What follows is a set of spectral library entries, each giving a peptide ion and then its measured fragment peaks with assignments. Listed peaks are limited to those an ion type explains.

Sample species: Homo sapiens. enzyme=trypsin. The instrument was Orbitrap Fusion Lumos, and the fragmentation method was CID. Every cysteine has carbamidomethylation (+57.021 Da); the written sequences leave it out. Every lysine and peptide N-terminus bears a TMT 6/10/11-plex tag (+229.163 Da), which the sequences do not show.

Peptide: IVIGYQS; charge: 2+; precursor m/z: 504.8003
<pre>
1) 234.111/6 "y2"
2) 442.331/7 "b2"
3) 495.799/100 "precursor-H2O++"
4) 555.415/11 "b3"
5) 612.428/17 "b4"
6) 775.492/19 "b5"
</pre>
Reliability: 98%

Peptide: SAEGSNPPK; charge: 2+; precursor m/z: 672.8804
<pre>
1) 317.210/7 "b1"
2) 360.231/3 "a2"
3) 376.280/32 "y1"
4) 388.234/8 "b2"
5) 473.332/20 "y2"
6) 489.275/5 "a3"
7) 574.293/9 "b4"
8) 643.332/3 "b5-H2O"
9) 661.359/13 "b5"
10) 684.451/9 "y4"
11) 757.397/9 "b6-H2O"
12) 758.366/6 "b6-NH3"
13) 771.470/6 "y5"
14) 775.388/100 "b6"
15) 828.478/29 "y6"
16) 872.432/9 "b7"
17) 939.549/2 "y7-H2O"
18) 957.536/10 "y7"
19) 1028.562/10 "y8"
</pre>
Reliability: 99%